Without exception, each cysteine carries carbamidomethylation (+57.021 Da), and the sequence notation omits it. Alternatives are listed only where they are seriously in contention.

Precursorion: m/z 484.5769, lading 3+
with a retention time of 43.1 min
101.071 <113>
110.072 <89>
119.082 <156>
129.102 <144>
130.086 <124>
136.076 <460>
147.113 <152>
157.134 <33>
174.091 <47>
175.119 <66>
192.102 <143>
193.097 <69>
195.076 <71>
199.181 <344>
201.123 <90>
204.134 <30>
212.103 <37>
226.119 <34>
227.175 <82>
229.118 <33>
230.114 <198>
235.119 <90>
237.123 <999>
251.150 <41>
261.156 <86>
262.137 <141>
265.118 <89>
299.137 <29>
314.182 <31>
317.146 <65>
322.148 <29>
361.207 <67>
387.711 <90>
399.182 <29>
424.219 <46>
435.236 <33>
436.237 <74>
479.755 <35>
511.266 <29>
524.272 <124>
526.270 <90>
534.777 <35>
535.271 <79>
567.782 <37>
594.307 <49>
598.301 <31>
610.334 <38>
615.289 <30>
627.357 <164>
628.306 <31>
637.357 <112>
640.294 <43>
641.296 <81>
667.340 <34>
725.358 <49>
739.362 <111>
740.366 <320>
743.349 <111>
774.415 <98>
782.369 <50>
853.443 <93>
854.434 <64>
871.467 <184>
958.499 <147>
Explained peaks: 147.113 -> y1 | 262.137 -> y2 | 361.207 -> y3 | 524.272 -> y4 | 637.357 -> y5 | 774.415 -> y6 | 387.711 -> y6^2+ | 871.467 -> y7 | 436.237 -> y7^2+ | 958.499 -> y8 | 479.755 -> y8^2+ | 594.307 -> y10^2+ | 265.118 -> b2 | 129.102 -> y1-H2O | 130.086 -> y1-NH3 | 854.434 -> y7-NH3 | 534.777 -> y9-H2O^2+ | 535.271 -> y9-NH3^2+ | 399.182 -> b7-H2O^2+ | 237.123 -> a2 | 212.103 -> TQ-H2O internal | 230.114 -> TQ internal | 235.119 -> PH internal | 251.150 -> HL internal | 299.137 -> TQS-H2O internal | 317.146 -> TQS internal | 322.148 -> SPH internal | 435.236 -> SPHL internal | 511.266 -> PHLY internal | 610.334 -> PHLYV internal | 725.358 -> PHLYVD internal | 101.071 -> imm. Q | 110.072 -> imm. H | 136.076 -> imm. Y
Proposed peptides:
#1 TYTQSPHLYVDK, 0.99
Mods: none; Formula: C66H98N16O21; Calculated mass: 1450.7092 Da; Bonds covered: 9 of 11; Protein match: Prolyl oligopeptidase family protein (PBR_2222, D8DWZ4); Residues: 614-625; Taxon: Segatella baroniae
Probable second peptide in the scan: IIVDTYGGK/2 at m/z 483.27, with 204.134 -> y2 | 227.175 -> b2 | 261.156 -> y3 | 424.219 -> y4 | 640.294 -> y6 | 739.362 -> y7

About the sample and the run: The sample originates from Segatella baroniae B14. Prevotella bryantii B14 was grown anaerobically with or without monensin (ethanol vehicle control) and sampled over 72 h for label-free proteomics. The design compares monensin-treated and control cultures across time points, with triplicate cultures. Experimental condition: strain: B14; material: cells; medium: M2-B. Proteins were cut into peptides with trypsin. The instrument was Q Exactive HF, and the fragmentation method was HCD.